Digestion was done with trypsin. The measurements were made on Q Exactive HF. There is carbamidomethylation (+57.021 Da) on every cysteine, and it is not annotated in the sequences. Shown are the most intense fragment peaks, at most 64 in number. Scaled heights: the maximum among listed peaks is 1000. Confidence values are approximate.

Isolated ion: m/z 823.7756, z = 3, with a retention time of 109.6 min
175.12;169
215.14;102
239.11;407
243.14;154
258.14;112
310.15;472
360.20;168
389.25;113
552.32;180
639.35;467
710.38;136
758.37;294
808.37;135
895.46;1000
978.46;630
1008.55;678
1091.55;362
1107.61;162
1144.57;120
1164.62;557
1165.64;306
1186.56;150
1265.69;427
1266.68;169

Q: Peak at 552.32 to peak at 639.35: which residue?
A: The separation is 87.03, consistent with serine (S) at residue mass 87.03.

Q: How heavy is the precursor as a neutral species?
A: It comes to 2468.305 Da, via (m/z − 1.00728) × 3.

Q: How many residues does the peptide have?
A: Residue count: 24.

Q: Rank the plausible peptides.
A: THAPAESNIGLLTGVLANASYTIR (high)

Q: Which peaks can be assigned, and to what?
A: 895.46 -> y8; 1008.55 -> y9; 978.46 -> b10; 1164.62 -> y11; 310.15 -> b3; 639.35 -> y5; 1265.69 -> y12; 239.11 -> b2; 1091.55 -> b11; 552.32 -> y4; 175.12 -> y1; 1107.61 -> y10; 710.38 -> y6; 808.37 -> b8; 389.25 -> y3; 258.14 -> int. TGV; 215.14 -> int. LT

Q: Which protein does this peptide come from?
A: Aminopeptidase N (pepN, A0AAD3X676, Microbacterium maritypicum), residues 576 to 599.

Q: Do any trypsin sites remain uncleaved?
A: The peptide contains none.

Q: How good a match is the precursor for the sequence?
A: By calculation the m/z is 823.7747, which means an error of +1.1 ppm.

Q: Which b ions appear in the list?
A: b2, b3, b8, b10 and b11.